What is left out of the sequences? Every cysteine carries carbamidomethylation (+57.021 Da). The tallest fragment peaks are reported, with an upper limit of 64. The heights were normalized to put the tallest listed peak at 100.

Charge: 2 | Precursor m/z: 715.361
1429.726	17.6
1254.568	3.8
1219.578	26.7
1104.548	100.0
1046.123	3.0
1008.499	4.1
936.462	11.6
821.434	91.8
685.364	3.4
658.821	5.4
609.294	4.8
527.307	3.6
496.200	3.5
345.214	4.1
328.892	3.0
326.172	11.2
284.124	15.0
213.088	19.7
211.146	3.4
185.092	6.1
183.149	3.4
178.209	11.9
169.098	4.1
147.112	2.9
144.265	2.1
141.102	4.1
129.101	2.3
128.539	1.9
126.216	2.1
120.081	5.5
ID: LPDPADPLAYAMR (fairly high)
Modified residues: none; Bond coverage: 5 of 12; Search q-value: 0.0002
Marked peaks: 141.102 -> int PA-28; 169.098 -> int PA; 183.149 -> a2; 185.092 -> int PD-28; 211.146 -> b2; 213.088 -> int PD; 284.124 -> int DPA; 326.172 -> b3; 609.294 -> b6; 658.821 -> y12^2; 821.434 -> y7; 936.462 -> y8; 1104.548 -> y10; 1219.578 -> y11; 1429.726 -> parent

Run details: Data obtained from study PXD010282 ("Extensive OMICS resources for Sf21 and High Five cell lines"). The study's record names Spodoptera frugiperda and Trichoplusia ni. Sample conditions: strain: High Five; material: cells; extract: tryptic peptides, high pH reversed-phase prefractionated; method: MaxQuant Andromeda peak list, HCD FTMS. Proteolysis was carried out with trypsin. Fragment m/z values are singly charged equivalents where a charge could be assigned, and as recorded otherwise.